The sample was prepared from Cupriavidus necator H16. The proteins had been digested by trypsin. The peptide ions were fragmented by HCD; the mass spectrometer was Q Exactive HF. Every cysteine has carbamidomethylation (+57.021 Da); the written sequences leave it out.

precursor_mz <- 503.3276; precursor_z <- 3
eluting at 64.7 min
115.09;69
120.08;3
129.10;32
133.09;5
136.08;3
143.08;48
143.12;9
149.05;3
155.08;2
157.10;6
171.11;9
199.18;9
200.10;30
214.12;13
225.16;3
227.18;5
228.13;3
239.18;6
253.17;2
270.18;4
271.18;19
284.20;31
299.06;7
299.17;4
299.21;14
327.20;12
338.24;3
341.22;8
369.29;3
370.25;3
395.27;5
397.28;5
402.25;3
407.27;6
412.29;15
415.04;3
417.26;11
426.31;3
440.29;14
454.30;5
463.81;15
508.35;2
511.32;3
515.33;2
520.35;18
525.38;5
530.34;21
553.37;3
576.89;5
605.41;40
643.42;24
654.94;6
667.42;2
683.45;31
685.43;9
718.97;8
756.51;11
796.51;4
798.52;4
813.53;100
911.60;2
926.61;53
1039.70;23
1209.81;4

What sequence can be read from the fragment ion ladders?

The precursor appears at m/z 503.3276 with charge 3+; its neutral mass is 1506.961 Da.

Beginning at water plus a proton (19.018), read the y ions from the C-terminus:
y? 417.26: +398.24 = an unread stretch
y? 530.34: +113.08 = L/I
y? 643.42: +113.08 = L/I
y? 756.51: +113.09 = L/I
y? 813.53: +57.02 = G
y? 926.61: +113.08 = L/I
y? 1039.70: +113.09 = L/I
y? 1209.81: +170.11 = a gap that fits A + V, or G + L/I (order open)
MH+ - last y ion: 298.16 = an unread stretch

b ions: N-terminus first, starting mass one proton (1.007):
b2 143.08: +142.07 = a mass that would fit A + A
b3 200.10: +57.02 = G
b4 299.17: +99.07 = V

These singly charged ions give only part of the sequence: <gap 142.07>GV<gap 170.11>LLGLLL<gap 398.24>. Leu and Ile weigh the same, so both are written L.

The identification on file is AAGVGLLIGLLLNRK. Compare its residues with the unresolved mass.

142.07 = AA (calculated 142.074)
170.11 = GL (calculated 170.106)
398.24 = NRK (calculated 398.239)
The whole peptide comes to 1506.961 Da, against 1506.961 measured.

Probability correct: 99%
Peaks accounted for: 115.09 [a2], 129.10 [y1-H2O], 143.08 [b2], 143.12 [int. GL-CO], 157.10 [int. GV], 171.11 [int. GL], 199.18 [int. LL-CO], 200.10 [b3], 214.12 [int. GVG], 227.18 [int. LL], 228.13 [int. LN], 270.18 [int. VGL], 271.18 [a4], 284.20 [int. GLL], 299.17 [b4], 327.20 [int. GVGL], 341.22 [int. LLN], 370.25 [y6-NH3++], 397.28 [int. GLLI], 407.27 [y7++], 417.26 [y3], 454.30 [int. LLLN], 463.81 [y8++], 520.35 [y9++], 530.34 [y4], 576.89 [y10++], 605.41 [y11++], 643.42 [y5], 654.94 [y12++], 683.45 [y13++], 718.97 [y14++], 756.51 [y6], 796.51 [y7-NH3], 813.53 [y7], 926.61 [y8], 1039.70 [y9], 1209.81 [y11]